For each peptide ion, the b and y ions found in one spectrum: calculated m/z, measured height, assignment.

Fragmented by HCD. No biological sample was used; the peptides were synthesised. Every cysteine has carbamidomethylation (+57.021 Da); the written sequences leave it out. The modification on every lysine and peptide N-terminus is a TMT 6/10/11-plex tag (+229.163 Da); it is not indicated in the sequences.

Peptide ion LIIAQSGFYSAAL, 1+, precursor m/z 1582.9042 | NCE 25
343.254 17 b_1
456.338 37 b_2
569.422 64 b_3
640.460 59 b_4
768.518 87 b_5
815.393 5 y_8
855.550 57 b_6
912.572 34 b_7
1014.489 7 y_10
1059.640 78 b_8
1127.573 5 y_11
1222.703 100 b_9
1309.735 79 b_10
1380.772 66 b_11
1451.810 96 b_12

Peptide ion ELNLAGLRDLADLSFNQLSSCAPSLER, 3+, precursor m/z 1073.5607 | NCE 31
175.119 18 y_1
304.162 2 y_2
359.213 11 b_1
417.246 1 y_3
472.297 6 b_2
504.278 1 y_4
548.837 5 b_8^2
586.340 5 b_3
601.330 15 y_5
606.351 22 b_9^2
662.893 2 b_10^2
672.367 6 y_6
698.411 5 b_11^2
699.424 6 b_4
755.925 100 b_12^2
770.461 6 b_5
812.467 9 b_13^2
827.482 3 b_6
832.398 5 y_7
855.983 8 b_14^2
919.430 9 y_8
929.517 6 b_15^2
940.567 3 b_7
986.539 9 b_16^2
1006.462 24 y_9
1050.568 17 b_17^2
1107.110 10 b_18^2
1119.546 10 y_10
1150.626 4 b_19^2
1225.111 2 y_22^2
1247.605 4 y_11
1260.629 3 y_23^2
1274.157 3 b_21^2
1309.676 4 b_22^2
1317.171 1 y_24^2
1361.648 4 y_12
1374.193 2 y_25^2
1430.735 3 y_26^2
1508.716 2 y_13
1522.782 4 b_26^2
1595.748 3 y_14
1708.832 12 y_15

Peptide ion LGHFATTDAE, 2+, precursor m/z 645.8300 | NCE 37
148.060 13 y_1
219.098 10 y_2
334.124 3 y_3
343.254 6 b_1
378.224 64 b_5^2
400.276 14 b_2
428.748 18 b_6^2
435.172 2 y_4
479.271 3 b_7^2
536.785 61 b_8^2
537.335 100 b_3
572.303 4 b_9^2
684.403 31 b_4
755.440 22 b_5
856.488 5 b_6
1072.562 4 b_8